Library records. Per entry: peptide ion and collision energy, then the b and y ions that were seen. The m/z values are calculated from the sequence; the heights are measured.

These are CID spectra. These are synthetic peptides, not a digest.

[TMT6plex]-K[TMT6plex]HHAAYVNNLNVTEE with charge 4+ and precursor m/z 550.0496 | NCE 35
277.103(40)[y2+] 378.151(80)[y3+] 431.277(20)[b3++] 460.603(10)[b8+++] 477.219(230)[y4+] 498.617(60)[b9+++] 536.312(70)[b10+++] 574.326(360)[b11+++]
591.262(20)[y5+] 607.349(839)[b12+++] 641.032(549)[b13+++] 684.046(999)[b14+++] 747.422(10)[b9++] 803.965(20)[b10++] 860.986(20)[b11++]

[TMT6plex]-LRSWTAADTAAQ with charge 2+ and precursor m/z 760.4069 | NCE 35
472.779(30)[b6++] 499.355(30)[b2+] 508.298(30)[b7++] 565.811(999)[b8++] 616.335(180)[b9++] 651.854(529)[b10++] 687.372(669)[b11++] 772.467(20)[b4+]
873.514(20)[b5+] 944.552(40)[b6+] 1015.589(50)[b7+] 1130.616(80)[b8+] 1231.663(30)[b9+] 1302.700(70)[b10+] 1373.737(100)[b11+]

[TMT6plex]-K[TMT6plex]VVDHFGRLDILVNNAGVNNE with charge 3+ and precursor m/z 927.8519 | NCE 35
262.103(11)[y2+] 343.752(32)[b2++] 376.146(84)[y3+] 393.286(21)[b3++] 450.800(547)[b4++] 475.215(21)[y4+] 519.329(95)[b5++] 532.236(42)[y5+]
587.428(84)[b1+] 592.863(74)[b6++] 603.273(53)[y6+] 621.374(42)[b7++] 686.497(505)[b2+] 699.424(168)[b8++] 717.316(95)[y7+] 755.967(105)[b9++]
770.908(32)[y14++] 785.565(63)[b3+] 799.418(126)[y15++] 813.480(999)[b10++] 831.359(231)[y8+] 870.022(652)[b11++] 872.952(473)[y16++] 900.592(673)[b4+]
930.428(11)[y9+] 941.482(32)[y17++] 976.098(988)[b13++] 998.995(32)[y18++] 1033.120(431)[b14++] 1037.651(84)[b5+] 1043.512(105)[y10+] 1048.530(53)[y19++]
1090.141(536)[b15++] 1098.064(32)[y20++] 1125.660(767)[b16++] 1154.171(505)[b17++] 1156.596(95)[y11+] 1184.719(63)[b6+] 1203.705(883)[b18++] 1241.741(32)[b7+]
1260.726(84)[b19++] 1271.623(32)[y12+] 1317.748(21)[b20++] 1384.707(11)[y13+] 1597.829(42)[y15+] 1625.953(11)[b10+] 1881.957(74)[y17+]

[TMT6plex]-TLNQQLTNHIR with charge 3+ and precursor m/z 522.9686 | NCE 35
175.119(80)[y1+] 213.135(30)[y3++] 270.156(30)[y4++] 288.203(270)[y2+] 320.680(130)[y5++] 331.218(100)[b1+] 377.222(150)[y6++] 425.262(180)[y3+]
441.251(60)[y7++] 444.302(270)[b2+] 505.281(190)[y8++] 539.305(210)[y4+] 558.345(330)[b3+] 618.844(30)[y10++] 640.353(999)[y5+] 686.403(170)[b4+]
696.893(270)[b10++] 753.437(450)[y6+] 814.462(240)[b5+] 881.495(80)[y7+] 927.546(40)[b6+] 1142.637(20)[b8+]